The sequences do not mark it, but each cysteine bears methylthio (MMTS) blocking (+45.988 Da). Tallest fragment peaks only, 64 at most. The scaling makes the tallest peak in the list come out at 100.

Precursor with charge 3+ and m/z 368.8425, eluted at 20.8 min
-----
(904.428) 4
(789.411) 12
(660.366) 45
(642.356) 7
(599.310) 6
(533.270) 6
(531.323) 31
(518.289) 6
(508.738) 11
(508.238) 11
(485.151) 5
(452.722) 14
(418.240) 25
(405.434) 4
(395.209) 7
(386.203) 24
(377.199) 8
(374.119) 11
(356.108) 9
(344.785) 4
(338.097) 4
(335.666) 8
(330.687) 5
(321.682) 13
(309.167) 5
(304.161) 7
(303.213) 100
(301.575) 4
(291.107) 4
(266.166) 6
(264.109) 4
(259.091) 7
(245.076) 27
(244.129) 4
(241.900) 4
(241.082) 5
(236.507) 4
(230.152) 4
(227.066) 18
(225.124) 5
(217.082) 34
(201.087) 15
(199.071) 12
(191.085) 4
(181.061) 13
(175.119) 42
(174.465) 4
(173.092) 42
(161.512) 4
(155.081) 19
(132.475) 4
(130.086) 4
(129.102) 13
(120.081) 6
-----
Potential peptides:
#1 AEDEELDKR | near certain, 99%
PTMs: none
Calculated mass: 1103.5095 Da
Precursor error: -3.4 ppm
Cleavages seen: 7 of 8
Measured neutral mass: 1103.506 Da
Stretches of unproven order: A1-E2
Assignments: a2 (173.092), y1 (175.119), b2 (201.087), internal ED-CO (217.082), internal ED-H2O (227.066), internal EE-H2O (241.082), internal DK (244.129), internal ED (245.076), internal EE (259.091), y4++ (266.166), y2 (303.213), y5-H2O++ (321.682), y5++ (330.687), internal EDE-H2O (356.108), internal EDE (374.119), y6-H2O++ (386.203), y6++ (395.209), y3 (418.240), y7++ (452.722), y8-H2O++ (508.238), y8-H2O++ isotope (508.738), y4 (531.323), y5-H2O (642.356), y5 (660.366), y6 (789.411), y7 (904.428)

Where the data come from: Sample source (organism): Marchantia polymorpha. The protease used was trypsin. Spectra were acquired by HCD fragmentation; the instrument was Orbitrap Exploris 480.